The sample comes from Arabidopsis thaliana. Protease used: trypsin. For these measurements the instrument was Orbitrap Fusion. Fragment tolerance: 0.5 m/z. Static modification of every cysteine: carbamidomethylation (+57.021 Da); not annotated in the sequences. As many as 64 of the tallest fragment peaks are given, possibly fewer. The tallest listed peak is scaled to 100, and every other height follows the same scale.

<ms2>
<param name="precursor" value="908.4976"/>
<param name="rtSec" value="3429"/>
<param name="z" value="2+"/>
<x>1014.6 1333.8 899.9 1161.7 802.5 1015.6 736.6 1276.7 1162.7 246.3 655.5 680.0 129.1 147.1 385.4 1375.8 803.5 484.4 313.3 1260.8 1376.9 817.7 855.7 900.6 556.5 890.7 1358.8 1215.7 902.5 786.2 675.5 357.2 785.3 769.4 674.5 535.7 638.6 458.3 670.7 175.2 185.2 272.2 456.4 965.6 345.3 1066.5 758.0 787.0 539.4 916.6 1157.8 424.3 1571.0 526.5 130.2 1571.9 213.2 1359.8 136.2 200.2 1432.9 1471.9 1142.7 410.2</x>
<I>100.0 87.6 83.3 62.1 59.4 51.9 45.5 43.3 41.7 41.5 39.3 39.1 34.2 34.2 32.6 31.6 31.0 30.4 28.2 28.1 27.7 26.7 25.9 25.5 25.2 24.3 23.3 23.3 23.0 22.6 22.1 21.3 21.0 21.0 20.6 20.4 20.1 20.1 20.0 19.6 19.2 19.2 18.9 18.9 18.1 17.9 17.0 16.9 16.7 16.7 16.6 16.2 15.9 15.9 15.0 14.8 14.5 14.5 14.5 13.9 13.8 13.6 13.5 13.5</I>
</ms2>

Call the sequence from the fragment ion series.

Precursor record: m/z 908.4976 | charge 2+ | neutral mass 1814.981 Da.

y series from the C-terminal end, starting value H2O + H+ (19.018):
y1 147.1: +128.1 = K/Q
y2 246.3: +99.2 = V
y3 345.3: +99.0 = V
y4 458.3: +113.0 = L/I
y6 674.5: +216.2 = possibly D + T, or E + S
y7 803.5: +129.0 = E
y9 1014.6: +211.1 = possibly N + P
y10 1161.7: +147.1 = F
y11 1260.8: +99.1 = V
y12 1375.8: +115.0 = D
Last y ion to whole peptide (MH+): 440.2 = residues left unassigned

b series, reading in from the N-terminus, initial value a proton (1.007):
b2 200.2: +199.2 = possibly A + K/Q
b3 313.3: +113.1 = L/I
b5 556.5: +243.2 = possibly D + K/Q, or E + N, or G + W, or R + S
b6 655.5: +99.0 = V
b7 802.5: +147.0 = F
b ion 1142.7: +340.2 = residues left unassigned
b ion 1471.9: +329.2 = residues left unassigned
b ion 1571.0: +99.1 = V
End of the b ladder to MH+ - H2O: 227.0 = possibly A + R, or K/Q + V, or L/I + N

Between the cleavages of b 313.3 and y 1375.8, by the precursor mass: 127.9 = K/Q

Sequence with mass gaps: [gap 199.2]L(K/Q)DVF[gap 211.1]E[gap 216.2]LVV(K/Q). Mass does not tell L from I, so L stands for either.

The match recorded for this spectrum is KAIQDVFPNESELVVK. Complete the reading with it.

- KA: calculated 199.132, observed 199.2
- PN: calculated 211.096, observed 211.1
- SE: calculated 216.075, observed 216.2
Its calculated mass is 1814.978 Da, and the precursor gives 1814.981.

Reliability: confident
Peaks accounted for: [(129.1, "y1-18"), (147.1, "y1"), (200.2, "b2"), (246.3, "y2"), (313.3, "b3"), (345.3, "y3"), (424.3, "b4-17"), (458.3, "y4"), (539.4, "b5-17"), (556.5, "b5"), (655.5, "b6"), (674.5, "y6"), (680.0, "b12(2+)"), (736.6, "b13(2+)"), (786.2, "b14(2+)"), (802.5, "b7"), (803.5, "y7"), (899.9, "precursor-18(2+)"), (1014.6, "y9"), (1015.6, "y9+i"), (1142.7, "b10"), (1161.7, "y10"), (1162.7, "y10+i"), (1260.8, "y11"), (1358.8, "b12 or y12-17"), (1375.8, "y12"), (1376.9, "y12+i"), (1471.9, "b13"), (1571.0, "b14"), (1571.9, "b14+i")]